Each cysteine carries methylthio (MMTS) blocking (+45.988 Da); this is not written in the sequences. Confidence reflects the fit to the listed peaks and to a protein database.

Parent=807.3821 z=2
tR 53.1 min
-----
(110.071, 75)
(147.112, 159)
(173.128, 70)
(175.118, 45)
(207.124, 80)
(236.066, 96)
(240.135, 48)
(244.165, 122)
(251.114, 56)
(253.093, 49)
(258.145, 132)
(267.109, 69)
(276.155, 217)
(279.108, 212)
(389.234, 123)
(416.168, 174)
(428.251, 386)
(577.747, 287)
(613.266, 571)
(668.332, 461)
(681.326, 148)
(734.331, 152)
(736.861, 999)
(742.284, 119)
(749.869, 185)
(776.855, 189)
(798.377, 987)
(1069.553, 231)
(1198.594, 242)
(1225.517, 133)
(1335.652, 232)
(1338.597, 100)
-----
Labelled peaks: 110.071 = H immonium; 147.112 = y1; 251.114 = a2; 258.145 = y2-H2O; 267.109 = internal HE; 276.155 = y2; 279.108 = b2; 389.234 = y3; 416.168 = b3; 577.747 = b9(2+); 613.266 = b10(2+); 668.332 = y11(2+); 734.331 = b12(2+); 736.861 = y12(2+); 798.377 = parent-H2O(2+); 1069.553 = y9; 1198.594 = y10; 1225.517 = b10; 1335.652 = y11; 1338.597 = b11
Top candidate: [Delta:H(2)C(2)]-DHHEHTLEEALEK
Assignment confidence: low
Neutral mass: 1612.750 Da

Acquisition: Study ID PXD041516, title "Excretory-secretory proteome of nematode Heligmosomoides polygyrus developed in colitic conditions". Material from Heligmosomoides polygyrus bakeri was analysed. The sample: material: excretory-secretory products; time: L4 stage (6 days post infection). Digestion protease: trypsin. Data were collected on LTQ Orbitrap Elite.